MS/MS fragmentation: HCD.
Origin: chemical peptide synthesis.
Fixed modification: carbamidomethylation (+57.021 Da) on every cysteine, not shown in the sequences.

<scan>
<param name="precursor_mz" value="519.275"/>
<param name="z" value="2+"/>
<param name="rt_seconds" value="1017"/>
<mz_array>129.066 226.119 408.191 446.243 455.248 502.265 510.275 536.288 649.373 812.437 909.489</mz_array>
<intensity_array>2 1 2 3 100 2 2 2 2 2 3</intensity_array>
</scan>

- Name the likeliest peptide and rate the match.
  GAPYLKTCK (99%)

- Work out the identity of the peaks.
  b(2) 129.066, b(3) 226.119, y(3) 408.191, y(7)-H2O++ 446.243, y(7)++ 455.248, b(5) 502.265, p-H2O++ 510.275, y(4) 536.288, y(5) 649.373, y(6) 812.437, y(7) 909.489

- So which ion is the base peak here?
  The identity of the m/z 455.248 peak is y(7)++: the last 7 residues (PYLKTCK), charge 2+.

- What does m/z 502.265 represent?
  The annotation at m/z 502.265 is b(5), which stands for the first 5 residues (GAPYL), charge 1+.